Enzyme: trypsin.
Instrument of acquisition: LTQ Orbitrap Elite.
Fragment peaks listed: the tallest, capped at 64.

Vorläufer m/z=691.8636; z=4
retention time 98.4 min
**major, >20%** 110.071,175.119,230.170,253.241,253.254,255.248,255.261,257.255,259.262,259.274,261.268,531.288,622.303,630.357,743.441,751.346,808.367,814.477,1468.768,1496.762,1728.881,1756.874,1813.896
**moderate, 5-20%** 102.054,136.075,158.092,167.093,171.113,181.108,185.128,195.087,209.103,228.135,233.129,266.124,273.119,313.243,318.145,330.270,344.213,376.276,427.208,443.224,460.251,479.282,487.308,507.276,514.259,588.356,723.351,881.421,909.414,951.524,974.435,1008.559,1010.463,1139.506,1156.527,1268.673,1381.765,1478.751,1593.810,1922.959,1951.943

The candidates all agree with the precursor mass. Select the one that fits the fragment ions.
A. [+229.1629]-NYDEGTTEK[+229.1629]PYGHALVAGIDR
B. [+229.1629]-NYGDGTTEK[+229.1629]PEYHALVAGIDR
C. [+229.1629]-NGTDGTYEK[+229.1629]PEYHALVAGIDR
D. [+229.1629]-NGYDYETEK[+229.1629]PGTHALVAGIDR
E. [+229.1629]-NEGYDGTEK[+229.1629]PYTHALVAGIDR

A = [+229.1629]-NYDEGTTEK[+229.1629]PYGHALVAGIDR. How many b and y ions match? 20 for A, 10 for B, 9 for C, 9 for D and 10 for E.

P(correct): 99%
Peak identities:
mz,ion
102.054,Imm-E
110.071,Imm-H
136.075,Imm-Y
158.092,y1-NH3
167.093,internal-GH-CO
171.113,internal-VA
175.119,y1
181.108,internal-HA-CO
185.128,internal-AL
195.087,internal-GH
209.103,internal-HA
228.135,internal-VAG
230.170,cleaved tag
266.124,internal-GHA
273.119,y2-NH3
318.145,internal-PYG
344.213,b1
443.224,y4-NH3
460.251,y4
479.282,a2
487.308,internal-EK[+229.1629]
507.276,b2
514.259,y5-NH3
531.288,y5
588.356,internal-TEK[+229.1629]
622.303,b3
630.357,y6
723.351,a4
743.441,y7
751.346,b4
808.367,b5
814.477,y8
881.421,a6
909.414,b6
1008.559,y10
1010.463,b7
1139.506,b8
1268.673,y12
1468.768,a9
1478.751,b9-H2O
1496.762,b9
1593.810,b10
1728.881,a11
1756.874,b11
1813.896,b12